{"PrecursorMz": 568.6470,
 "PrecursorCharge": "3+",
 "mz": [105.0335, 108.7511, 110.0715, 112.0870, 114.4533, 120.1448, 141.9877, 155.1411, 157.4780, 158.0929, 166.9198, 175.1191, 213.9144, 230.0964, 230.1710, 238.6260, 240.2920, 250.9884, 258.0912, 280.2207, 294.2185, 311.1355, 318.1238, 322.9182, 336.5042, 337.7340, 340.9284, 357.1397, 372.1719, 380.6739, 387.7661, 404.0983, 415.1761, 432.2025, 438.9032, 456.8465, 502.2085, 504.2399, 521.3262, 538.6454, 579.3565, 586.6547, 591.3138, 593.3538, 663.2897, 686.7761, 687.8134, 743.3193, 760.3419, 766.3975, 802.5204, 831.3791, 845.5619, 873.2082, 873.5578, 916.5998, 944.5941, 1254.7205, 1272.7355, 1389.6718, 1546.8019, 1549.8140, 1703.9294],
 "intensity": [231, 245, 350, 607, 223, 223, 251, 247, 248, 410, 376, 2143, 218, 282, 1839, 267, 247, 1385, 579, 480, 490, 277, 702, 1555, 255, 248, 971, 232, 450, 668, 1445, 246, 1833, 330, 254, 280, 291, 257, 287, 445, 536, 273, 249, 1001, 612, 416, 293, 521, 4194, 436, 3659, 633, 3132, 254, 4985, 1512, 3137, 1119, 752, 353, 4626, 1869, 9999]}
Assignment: [TMT6plex]-K[TMT6plex]SQAAPGSSPC[Carbamidomethyl]R (prob. 99%)
PTMs: a TMT 6/10/11-plex tag on the N-terminus, a TMT 6/10/11-plex tag on K1 and carbamidomethylation on C11 | Chemical formula: C65[13C]8H124N20[15N]2O22S | Calculated monoisotopic mass: 1702.9190 Da | Error: +0.1 ppm | Share of listed intensity explained: 69% | Backbone bonds with an ion: 9 of 11 | Species: Homo sapiens | Observed mass: 1702.919 Da | Order not shown by the fragments: G7-S8, P10-C11
Marked peaks: [(112.0870, "immonium R-17"), (158.0929, "y1-17"), (175.1191, "y1"), (230.0964, "int(PC[Carbamidomethyl]-28)"), (230.1710, "intact tag"), (258.0912, "int(PC[Carbamidomethyl])"), (294.2185, "b1^2+"), (318.1238, "y2-17"), (337.7340, "b2^2+"), (380.6739, "y7^2+"), (415.1761, "y3-17"), (432.2025, "y3"), (502.2085, "y4-17"), (521.3262, "b6^2+"), (593.3538, "b8^2+"), (663.2897, "y6"), (743.3193, "y7-17"), (760.3419, "y7"), (802.5204, "b3"), (831.3791, "y8"), (845.5619, "a4"), (873.5578, "b4"), (916.5998, "a5"), (944.5941, "b5"), (1254.7205, "b9-18"), (1272.7355, "b9"), (1703.9294, "precursor")]

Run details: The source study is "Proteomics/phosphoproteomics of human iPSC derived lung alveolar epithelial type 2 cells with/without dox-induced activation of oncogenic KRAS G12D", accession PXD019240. Species sampled: Homo sapiens. The sample: strain: iPSC line with NKX2-1 GFP and SFTPC tdTomato reporters; material: iPSC-derived alveolar epithelial type 2 cells; genotype: doxycycline-inducible KRAS G12D in AAVS1; extract: whole proteome; tmt mix: doxycycline vs vehicle. The digesting enzyme was trypsin. Measurements were performed with Q Exactive HF-X as the instrument. Fragments with a clear isotope pattern were recalculated as singly charged ions.